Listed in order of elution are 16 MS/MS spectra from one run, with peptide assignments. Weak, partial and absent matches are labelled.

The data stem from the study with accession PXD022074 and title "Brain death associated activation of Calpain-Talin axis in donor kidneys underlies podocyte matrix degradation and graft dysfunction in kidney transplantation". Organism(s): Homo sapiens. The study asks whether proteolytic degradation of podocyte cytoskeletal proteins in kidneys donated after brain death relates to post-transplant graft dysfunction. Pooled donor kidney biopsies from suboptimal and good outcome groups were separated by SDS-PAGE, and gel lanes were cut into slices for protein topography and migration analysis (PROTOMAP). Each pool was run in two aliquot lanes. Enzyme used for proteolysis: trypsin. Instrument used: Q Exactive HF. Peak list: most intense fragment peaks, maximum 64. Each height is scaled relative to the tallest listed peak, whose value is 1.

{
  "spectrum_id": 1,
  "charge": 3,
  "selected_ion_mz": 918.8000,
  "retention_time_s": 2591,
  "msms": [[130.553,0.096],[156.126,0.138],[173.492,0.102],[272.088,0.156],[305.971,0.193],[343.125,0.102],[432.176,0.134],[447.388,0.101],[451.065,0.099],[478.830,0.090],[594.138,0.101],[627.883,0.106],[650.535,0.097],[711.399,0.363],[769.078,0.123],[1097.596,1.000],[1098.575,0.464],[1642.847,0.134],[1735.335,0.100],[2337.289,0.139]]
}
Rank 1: DSSAAQPGVAFSVDNTIKRPNPAPGTR as its M+1 isotope [about even, 45%]; else DSSAAQ(deam)PGVAFSVDNTIKRPNPAPGTR [less likely, 10%]
The extra dalton could be deamidation or an isotope peak.
Marked peaks, assuming the first:
272.088	b3-H2O
343.125	b4-H2O
432.176	b5
711.399	y13(2+)
1097.596	y21(2+)

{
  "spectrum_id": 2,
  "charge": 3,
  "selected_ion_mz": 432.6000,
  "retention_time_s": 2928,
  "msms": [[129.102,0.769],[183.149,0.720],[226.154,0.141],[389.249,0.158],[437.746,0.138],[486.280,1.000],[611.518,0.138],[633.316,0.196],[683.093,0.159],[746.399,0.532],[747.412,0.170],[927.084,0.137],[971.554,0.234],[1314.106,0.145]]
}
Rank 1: LPIPKLEDTIR as its M+1 isotope [almost certain, 99%]
PTMs: none
Calculated monoisotopic mass: 1293.7656 Da
Matched intensity: 67%
Cleavages seen: 5 of 10
Protein match: Carnitine O-palmitoyltransferase 2, mitochondrial (CPT2, P23786)
Species: Homo sapiens
Marked peaks:
183.149	a2
226.154	internal PK
389.249	y3
437.746	y7(2+)
486.280	y8(2+)
633.316	y5
746.399	y6
971.554	y8

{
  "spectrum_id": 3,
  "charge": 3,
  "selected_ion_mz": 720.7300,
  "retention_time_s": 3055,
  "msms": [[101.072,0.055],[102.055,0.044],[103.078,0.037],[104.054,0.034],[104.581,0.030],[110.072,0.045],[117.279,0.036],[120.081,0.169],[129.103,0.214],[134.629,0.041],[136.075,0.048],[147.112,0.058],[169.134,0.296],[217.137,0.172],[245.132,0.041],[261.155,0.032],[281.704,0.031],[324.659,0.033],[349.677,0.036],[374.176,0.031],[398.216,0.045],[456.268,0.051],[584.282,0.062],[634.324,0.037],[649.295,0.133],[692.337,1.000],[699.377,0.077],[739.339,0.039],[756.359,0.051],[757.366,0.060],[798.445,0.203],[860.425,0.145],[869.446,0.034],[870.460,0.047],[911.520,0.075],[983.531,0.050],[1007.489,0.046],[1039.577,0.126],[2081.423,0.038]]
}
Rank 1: ARALGTEVIQLFPEKGNMGK as its M+1 isotope [highly likely, 90%]
PTMs: none
Calculated monoisotopic mass: 2158.1569 Da
Matched intensity: 35%
Cleavages seen: 8 of 19
Protein match: Apoptosis-inducing factor 1, mitochondrial (AIFM1, O95831)
Species: Homo sapiens
Marked peaks:
101.072	immonium Q
102.055	immonium E
104.054	immonium M
120.081	immonium F
129.103	y1-H2O
147.112	y1
456.268	b9(2+)
634.324	y6
699.377	b7
798.445	b8
860.425	y8
911.520	b9
1007.489	y9
1039.577	b10

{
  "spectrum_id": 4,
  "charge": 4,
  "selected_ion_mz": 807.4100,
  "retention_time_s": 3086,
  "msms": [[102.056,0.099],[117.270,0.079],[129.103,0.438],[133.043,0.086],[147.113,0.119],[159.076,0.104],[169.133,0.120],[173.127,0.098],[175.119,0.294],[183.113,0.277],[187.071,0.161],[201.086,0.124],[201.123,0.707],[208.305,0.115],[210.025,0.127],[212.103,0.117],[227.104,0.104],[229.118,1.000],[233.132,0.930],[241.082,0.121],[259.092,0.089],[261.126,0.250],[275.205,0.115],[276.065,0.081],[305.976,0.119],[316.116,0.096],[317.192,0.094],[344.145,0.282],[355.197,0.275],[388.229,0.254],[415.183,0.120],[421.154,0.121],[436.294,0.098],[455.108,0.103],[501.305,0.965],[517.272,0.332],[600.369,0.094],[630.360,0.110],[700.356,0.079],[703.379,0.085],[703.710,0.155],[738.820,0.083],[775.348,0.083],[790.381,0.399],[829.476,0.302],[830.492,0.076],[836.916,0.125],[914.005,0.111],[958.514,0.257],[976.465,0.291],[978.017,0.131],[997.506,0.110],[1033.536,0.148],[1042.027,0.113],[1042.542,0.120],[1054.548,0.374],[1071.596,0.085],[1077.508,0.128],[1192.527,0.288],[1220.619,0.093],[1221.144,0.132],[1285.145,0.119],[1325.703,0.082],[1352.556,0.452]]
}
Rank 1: IDLDAEEENIQ(deam)EGPKETIEIETQVPEKK as its M+1 isotope [about even, 45%]; else IDLDAEEENIQEGPKETIEIETQVPEKK as its M+2 isotope [less likely, 30%]; else IDLDAEEEN(deam)IQEGPKETIEIETQVPEKK as its M+1 isotope [less likely, 15%]
The extra dalton could be deamidation or an isotope peak.
Protein match: Sodium/glucose cotransporter 1 (SLC5A1, P13866)
Species: Homo sapiens
Marked peaks, assuming the first:
102.056	immonium E
129.103	y1-H2O
147.113	y1
201.123	a2
229.118	b2
275.205	y2
344.145	internal DLD
355.197	internal PKE
415.183	internal DLDA
501.305	y4
600.369	y5
829.476	y7
958.514	y8
978.017	y17(2+)
1033.536	y18-H2O(2+)
1042.542	y18(2+)
1071.596	y9
1220.619	y21(2+)
1285.145	y22(2+)

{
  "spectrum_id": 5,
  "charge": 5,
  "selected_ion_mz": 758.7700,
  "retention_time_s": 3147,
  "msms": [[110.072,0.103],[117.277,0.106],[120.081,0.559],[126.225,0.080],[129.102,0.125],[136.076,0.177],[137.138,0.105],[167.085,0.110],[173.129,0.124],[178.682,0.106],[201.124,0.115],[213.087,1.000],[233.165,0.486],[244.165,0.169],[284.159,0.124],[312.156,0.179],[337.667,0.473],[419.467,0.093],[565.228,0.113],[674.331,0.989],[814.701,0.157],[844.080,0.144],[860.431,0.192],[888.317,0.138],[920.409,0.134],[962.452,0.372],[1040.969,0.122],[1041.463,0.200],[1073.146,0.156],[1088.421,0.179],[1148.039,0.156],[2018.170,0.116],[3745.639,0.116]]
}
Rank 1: FLPDVSASSPEEPHSDSEGAGSGARPHLLSVPELC(cam)R as its M+2 isotope [about even, 60%]
Marked peaks:
110.072	immonium H
120.081	immonium F
233.165	a2
284.159	internal SVP
312.156	internal PDV
337.667	y5(2+)
674.331	y5
860.431	y7
1148.039	y22(2+)

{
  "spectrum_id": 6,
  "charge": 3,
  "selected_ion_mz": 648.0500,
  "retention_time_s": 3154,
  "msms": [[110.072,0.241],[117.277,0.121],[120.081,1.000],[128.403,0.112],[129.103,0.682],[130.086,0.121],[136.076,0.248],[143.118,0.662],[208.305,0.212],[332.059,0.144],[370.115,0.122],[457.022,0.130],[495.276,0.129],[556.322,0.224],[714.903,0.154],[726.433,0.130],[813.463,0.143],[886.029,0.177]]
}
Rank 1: GLFTAINLGLKKEPNVAR as its M+1 isotope [about even, 60%]
Marked peaks:
120.081	immonium F
143.118	a2
556.322	y5
726.433	y13(2+)
813.463	y7
886.029	y16(2+)

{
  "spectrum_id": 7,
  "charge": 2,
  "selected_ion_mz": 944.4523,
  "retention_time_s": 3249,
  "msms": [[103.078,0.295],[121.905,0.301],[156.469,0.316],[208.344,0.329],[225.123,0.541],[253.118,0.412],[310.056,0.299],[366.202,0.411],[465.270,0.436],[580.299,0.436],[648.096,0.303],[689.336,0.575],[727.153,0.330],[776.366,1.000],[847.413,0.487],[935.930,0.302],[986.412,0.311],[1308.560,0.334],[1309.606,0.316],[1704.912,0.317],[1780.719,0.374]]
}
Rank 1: (+26)-PEIVDTC(cam)SLASPASVC(cam)R [about even, 40%]
Marked peaks:
225.123	a2
253.118	b2
366.202	b3
465.270	b4
580.299	b5
689.336	y6
776.366	y7
847.413	y8
935.930	prec-NH3(2+)

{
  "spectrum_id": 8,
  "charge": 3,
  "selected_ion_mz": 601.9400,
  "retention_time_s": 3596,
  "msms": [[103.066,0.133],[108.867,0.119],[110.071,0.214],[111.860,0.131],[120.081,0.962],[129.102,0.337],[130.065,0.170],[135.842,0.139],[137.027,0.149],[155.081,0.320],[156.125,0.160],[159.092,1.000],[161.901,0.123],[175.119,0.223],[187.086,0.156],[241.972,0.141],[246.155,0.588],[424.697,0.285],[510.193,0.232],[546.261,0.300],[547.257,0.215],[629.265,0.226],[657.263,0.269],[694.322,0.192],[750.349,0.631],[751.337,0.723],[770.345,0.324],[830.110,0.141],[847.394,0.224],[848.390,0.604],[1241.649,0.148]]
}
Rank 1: DEAGHFLWPGFGEN(deam)AR [almost certain, 98%]
PTMs: deamidation on N14
Calculated monoisotopic mass: 1802.8012 Da
Precursor error: -1.7 ppm
Matched intensity: 64%
Cleavages seen: 8 of 15
Protein match: Phosphoenolpyruvate carboxykinase [GTP], mitochondrial (PCK2, Q16822)
Species: Homo sapiens
Marked peaks:
110.071	immonium H
120.081	immonium F
155.081	internal PG
159.092	immonium W
175.119	y1
246.155	y2
424.697	y8(2+)
510.193	b5
629.265	a6
657.263	b6
694.322	y6
751.337	y7
770.345	b7
848.390	y8

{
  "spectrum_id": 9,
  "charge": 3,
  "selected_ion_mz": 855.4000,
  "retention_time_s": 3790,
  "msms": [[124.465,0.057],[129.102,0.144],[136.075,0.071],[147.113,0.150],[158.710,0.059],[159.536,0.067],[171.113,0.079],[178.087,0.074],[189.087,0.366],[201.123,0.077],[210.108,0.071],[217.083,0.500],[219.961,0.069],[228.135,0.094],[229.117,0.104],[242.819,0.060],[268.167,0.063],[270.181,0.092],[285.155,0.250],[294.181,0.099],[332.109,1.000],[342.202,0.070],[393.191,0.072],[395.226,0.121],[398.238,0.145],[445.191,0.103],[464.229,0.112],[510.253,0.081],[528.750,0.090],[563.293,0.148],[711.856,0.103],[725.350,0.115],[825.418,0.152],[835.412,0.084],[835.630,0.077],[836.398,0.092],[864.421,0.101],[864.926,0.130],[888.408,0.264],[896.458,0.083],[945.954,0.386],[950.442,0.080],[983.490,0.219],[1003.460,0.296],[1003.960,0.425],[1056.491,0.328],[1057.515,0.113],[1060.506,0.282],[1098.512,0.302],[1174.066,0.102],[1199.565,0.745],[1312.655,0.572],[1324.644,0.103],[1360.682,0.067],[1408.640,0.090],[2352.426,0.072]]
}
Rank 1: SEDLLDYGPFRDVPAYSQDTFK as its M+1 isotope [highly likely, 85%]
PTMs: none
Calculated monoisotopic mass: 2562.1914 Da
Matched intensity: 53%
Cleavages seen: 14 of 21
Protein match: Dolichyl-diphosphooligosaccharide--protein glycosyltransferase subunit 1 (RPN1, P04843)
Species: Homo sapiens
Marked peaks:
129.102	y1-H2O
136.075	immonium Y
147.113	y1
189.087	a2
201.123	internal DL-CO
217.083	b2
229.117	internal DL
268.167	internal VPA
294.181	y2
332.109	b3
342.202	internal DLL
395.226	y3
445.191	b4
510.253	y4
528.750	y9(2+)
725.350	y6
864.421	y15(2+)
864.926	y15(2+) 13C
888.408	y7
945.954	y16(2+)
1003.460	y17(2+)
1003.960	y17(2+) 13C
1056.491	y9
1174.066	y20(2+)
1408.640	b12

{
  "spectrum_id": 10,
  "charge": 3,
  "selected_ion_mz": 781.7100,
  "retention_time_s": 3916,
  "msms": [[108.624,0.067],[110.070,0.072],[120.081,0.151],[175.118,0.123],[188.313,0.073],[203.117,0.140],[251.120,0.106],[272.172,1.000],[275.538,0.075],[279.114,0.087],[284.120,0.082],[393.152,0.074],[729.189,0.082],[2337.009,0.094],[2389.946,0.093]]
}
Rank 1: FMNPFNMPNLYQKLESDPR as its M+2 isotope [about even, 45%]; else FMNPFN(deam)MPNLYQKLESDPR as its M+1 isotope [less likely, 5%]
The extra dalton could be deamidation or an isotope peak.
Marked peaks, assuming the first:
120.081	immonium F
175.118	y1
251.120	a2
272.172	y2
279.114	b2
393.152	b3

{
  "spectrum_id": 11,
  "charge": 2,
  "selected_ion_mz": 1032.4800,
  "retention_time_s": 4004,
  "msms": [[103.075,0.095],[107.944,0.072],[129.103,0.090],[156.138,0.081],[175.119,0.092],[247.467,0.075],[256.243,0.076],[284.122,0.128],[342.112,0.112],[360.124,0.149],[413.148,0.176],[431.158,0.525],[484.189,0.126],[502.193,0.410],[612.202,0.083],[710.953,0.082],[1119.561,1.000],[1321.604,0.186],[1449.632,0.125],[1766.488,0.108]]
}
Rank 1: (ac)-EGMAALQSDPWQQELYR [less likely, 35%]
Marked peaks:
175.119	y1
342.112	b3-H2O
360.124	b3
413.148	b4-H2O
431.158	b4
484.189	b5-H2O
502.193	b5
1119.561	y8
1321.604	y10

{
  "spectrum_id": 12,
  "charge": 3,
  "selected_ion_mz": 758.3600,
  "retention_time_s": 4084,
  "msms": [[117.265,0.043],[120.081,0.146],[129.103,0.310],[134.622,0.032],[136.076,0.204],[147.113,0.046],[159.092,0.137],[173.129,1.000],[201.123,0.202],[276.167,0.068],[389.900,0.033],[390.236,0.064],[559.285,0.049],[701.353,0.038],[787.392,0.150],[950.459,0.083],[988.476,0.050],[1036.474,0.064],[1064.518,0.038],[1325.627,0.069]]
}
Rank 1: SITTDDWKDFLYSYFKDK as its M+1 isotope [highly likely, 90%]
PTMs: none
Calculated monoisotopic mass: 2271.0736 Da
Matched intensity: 88%
Cleavages seen: 6 of 17
Protein match: Leukotriene A-4 hydrolase (LTA4H, P09960)
Species: Homo sapiens
Marked peaks:
120.081	immonium F
129.103	y1-H2O
136.076	immonium Y
147.113	y1
159.092	immonium W
173.129	a2
201.123	b2
390.236	y3
787.392	y6
950.459	y7
1036.474	y16(2+)
1325.627	y10

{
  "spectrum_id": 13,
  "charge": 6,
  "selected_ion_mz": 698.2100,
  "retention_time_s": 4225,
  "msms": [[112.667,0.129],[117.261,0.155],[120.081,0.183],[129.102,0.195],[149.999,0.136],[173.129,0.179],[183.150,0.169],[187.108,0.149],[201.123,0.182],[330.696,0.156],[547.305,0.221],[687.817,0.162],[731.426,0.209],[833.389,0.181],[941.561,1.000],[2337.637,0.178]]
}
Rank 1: ISAGAIEESILSHGTVADC(cam)AVVGKEDPLKGHVPLALC(cam)VLR as its M+2 isotope [about even, 60%]
Marked peaks:
173.129	a2
201.123	b2
330.696	y5(2+)
547.305	y4
731.426	y6
941.561	y8

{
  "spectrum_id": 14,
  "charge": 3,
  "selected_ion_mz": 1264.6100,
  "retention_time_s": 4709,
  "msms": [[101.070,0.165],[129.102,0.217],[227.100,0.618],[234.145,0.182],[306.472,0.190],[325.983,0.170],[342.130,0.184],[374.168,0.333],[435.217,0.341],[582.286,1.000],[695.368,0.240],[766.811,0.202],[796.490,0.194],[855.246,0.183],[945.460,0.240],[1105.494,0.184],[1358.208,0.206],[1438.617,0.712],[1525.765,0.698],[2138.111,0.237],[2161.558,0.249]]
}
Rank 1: LAQLEKLQDEELDPEFVQQVADFC(cam)SYIFSNSK as its M+1 isotope [more likely than not, 80%]; else LAQLEKLQDEELDPEFVQ(deam)QVADFC(cam)SYIFSNSK [less likely, 5%]
The extra dalton could be deamidation or an isotope peak.
Marked peaks, assuming the first:
101.070	immonium Q
129.102	y1-H2O
227.100	internal PE
234.145	y2
342.130	internal DPE
374.168	internal PEF
435.217	y4
582.286	y5
695.368	y6
796.490	b7
945.460	y8
1105.494	y9
1438.617	y12
1525.765	b13

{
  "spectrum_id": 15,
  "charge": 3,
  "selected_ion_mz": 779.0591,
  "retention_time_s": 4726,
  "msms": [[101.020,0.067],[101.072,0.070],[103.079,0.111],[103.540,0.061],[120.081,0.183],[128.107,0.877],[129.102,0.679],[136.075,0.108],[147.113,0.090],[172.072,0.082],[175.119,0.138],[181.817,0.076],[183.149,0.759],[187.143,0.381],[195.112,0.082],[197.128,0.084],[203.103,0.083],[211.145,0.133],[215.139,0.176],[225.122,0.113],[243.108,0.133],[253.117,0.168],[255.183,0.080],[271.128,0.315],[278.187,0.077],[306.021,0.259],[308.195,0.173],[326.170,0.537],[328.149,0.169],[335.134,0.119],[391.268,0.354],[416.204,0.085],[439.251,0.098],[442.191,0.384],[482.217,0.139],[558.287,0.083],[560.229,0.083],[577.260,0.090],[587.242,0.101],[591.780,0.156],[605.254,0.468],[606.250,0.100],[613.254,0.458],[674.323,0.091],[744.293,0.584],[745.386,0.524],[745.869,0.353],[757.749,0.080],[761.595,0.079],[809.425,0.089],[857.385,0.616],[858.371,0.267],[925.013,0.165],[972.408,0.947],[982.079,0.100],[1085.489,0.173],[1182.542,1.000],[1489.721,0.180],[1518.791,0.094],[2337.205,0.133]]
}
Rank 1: (ac)-LDGNYLKPPIPLDLMMC(cam)FR [highly likely, 90%]
PTMs: acetylation on the N-terminus and carbamidomethylation on C17
Calculated monoisotopic mass: 2334.1575 Da
Precursor error: -0.8 ppm
Matched intensity: 68%
Cleavages seen: 14 of 18
Protein match: Prolargin (PRELP, P51888)
Species: Homo sapiens
Marked peaks:
120.081	immonium F
128.107	a1
136.075	immonium Y
172.072	internal GN
175.119	y1
183.149	internal PI-CO
195.112	internal PP
211.145	internal PI
253.117	b2-H2O
271.128	b2
308.195	internal PPI
326.170	internal PLD
328.149	b3
335.134	internal GNY
439.251	internal IPLD
442.191	b4
482.217	y3
577.260	a5
587.242	b5-H2O
591.780	y9(2+)
605.254	b5
613.254	y4
744.293	y5
745.386	y12(2+)
809.425	y13(2+)
857.385	y6
972.408	y7
1085.489	y8
1182.542	y9
1489.721	y12

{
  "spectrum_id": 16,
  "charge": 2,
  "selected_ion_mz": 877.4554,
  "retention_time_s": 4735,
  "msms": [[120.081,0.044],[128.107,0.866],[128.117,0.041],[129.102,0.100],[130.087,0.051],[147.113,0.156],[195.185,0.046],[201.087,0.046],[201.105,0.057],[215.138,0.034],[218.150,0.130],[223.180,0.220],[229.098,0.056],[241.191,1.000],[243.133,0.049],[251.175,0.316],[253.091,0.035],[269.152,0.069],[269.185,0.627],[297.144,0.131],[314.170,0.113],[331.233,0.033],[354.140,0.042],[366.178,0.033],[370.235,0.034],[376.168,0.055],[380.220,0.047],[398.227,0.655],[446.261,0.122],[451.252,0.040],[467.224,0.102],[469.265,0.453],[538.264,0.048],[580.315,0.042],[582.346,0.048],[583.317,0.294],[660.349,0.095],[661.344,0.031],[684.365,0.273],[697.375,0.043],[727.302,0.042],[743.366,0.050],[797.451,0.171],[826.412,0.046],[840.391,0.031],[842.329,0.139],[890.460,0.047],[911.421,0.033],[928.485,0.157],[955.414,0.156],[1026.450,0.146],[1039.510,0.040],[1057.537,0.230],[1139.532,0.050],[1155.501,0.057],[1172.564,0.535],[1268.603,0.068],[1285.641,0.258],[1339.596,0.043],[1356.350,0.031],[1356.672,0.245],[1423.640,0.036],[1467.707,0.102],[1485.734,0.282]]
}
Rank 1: (ac)-LLEALDEMLTHDIAK [more likely than not, 80%]
Marked peaks:
128.107	a1
129.102	y1-H2O
130.087	y1-NH3
147.113	y1
201.087	internal EA
215.138	internal LT
218.150	y2
241.191	a2
243.133	internal LE
251.175	b2-H2O
253.091	internal HD
269.185	b2
314.170	internal LEA
331.233	y3
354.140	internal THD
366.178	internal HDI
370.235	a3
380.220	b3-H2O
398.227	b3
446.261	y4
451.252	b4-H2O
467.224	internal LTHD
469.265	b4
582.346	b5
583.317	y5
684.365	y6
697.375	b6
743.366	y13(2+)
797.451	y7
826.412	b7
928.485	y8
1039.510	y9-H2O
1057.537	y9
1172.564	y10
1268.603	y11-NH3
1285.641	y11
1356.672	y12
1467.707	y13-H2O
1485.734	y13